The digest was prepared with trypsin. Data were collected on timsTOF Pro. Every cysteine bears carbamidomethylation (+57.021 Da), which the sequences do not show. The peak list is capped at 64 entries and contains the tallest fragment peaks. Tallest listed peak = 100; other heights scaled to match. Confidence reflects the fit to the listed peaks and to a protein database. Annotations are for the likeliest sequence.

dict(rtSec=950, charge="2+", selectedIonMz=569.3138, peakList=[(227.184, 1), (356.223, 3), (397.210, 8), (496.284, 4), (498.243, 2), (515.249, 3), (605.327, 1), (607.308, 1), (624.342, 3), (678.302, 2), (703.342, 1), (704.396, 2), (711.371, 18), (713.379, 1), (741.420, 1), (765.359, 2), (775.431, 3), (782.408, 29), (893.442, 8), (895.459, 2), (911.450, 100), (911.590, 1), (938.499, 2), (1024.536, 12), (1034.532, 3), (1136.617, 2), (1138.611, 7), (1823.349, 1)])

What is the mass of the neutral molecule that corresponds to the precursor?
It is 1136.613 Da, since (m/z − 1.00728) × 2 gives that value.

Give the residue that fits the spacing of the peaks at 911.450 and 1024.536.
The residue matching the gap of 113.086 is leucine or isoleucine (L/I), residue mass 113.084.

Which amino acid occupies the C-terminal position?
Lysine, i.e. K.

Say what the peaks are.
{"y3 +YSK": 397.21, "y4 +V": 496.28, "y5 +Q": 624.34, "y6 +S": 711.37, "y7 +A": 782.41, "y8 +E": 911.45, "y9 +I": 1024.54, "b3 +LIE": 356.22, "b7": 741.42, "y5-NH3": 607.31, "y8-H2O": 893.44}

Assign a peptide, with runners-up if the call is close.
1) LIEASQVYSK [firm]

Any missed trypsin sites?
No site was missed.